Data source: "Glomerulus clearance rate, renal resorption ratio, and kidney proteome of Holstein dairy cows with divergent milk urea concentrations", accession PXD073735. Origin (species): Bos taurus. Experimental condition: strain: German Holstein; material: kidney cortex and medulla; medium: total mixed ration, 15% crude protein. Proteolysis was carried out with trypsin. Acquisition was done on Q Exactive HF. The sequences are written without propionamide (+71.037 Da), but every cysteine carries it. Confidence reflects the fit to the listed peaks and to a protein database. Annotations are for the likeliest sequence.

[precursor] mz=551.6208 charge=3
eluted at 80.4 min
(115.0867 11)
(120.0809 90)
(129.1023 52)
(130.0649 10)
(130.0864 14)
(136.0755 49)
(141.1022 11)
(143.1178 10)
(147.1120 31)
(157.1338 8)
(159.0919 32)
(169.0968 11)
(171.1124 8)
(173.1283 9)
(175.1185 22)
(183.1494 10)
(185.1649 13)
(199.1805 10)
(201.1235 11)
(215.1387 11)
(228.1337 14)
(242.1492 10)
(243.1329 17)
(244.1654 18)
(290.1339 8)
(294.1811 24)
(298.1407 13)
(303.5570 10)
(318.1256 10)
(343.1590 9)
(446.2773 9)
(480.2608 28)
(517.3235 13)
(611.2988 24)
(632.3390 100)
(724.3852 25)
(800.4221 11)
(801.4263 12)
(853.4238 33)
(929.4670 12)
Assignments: b6 632.34, imm F 120.08, y1-H2O 129.10, y6 853.42, imm W 159.09, y1 147.11, y3 480.26, y5 724.39, y2 294.18, y4 611.30, internal EI 243.13, y1-NH3 130.09, internal PAE 298.14, b9 929.47, internal PA 169.10, internal PA-CO 141.10, internal EI-CO 215.14, b8 800.42, internal GIA 242.15, internal MW 318.13, internal GI-CO 143.12, b4 446.28, internal GI 171.11, internal MW-CO 290.13
Matches:
  KFGIADPAEIMWFK, probability 0.99
Molecular formula: C80H117N17O19S | Precursor mass error: -1.6 ppm | Intensity explained: 72% | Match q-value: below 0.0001 | Protein: Peroxisomal acyl-coenzyme A oxidase 1 (ACOX1, Q3SZP5) | Protein positions: 76-89 | Species: Bos taurus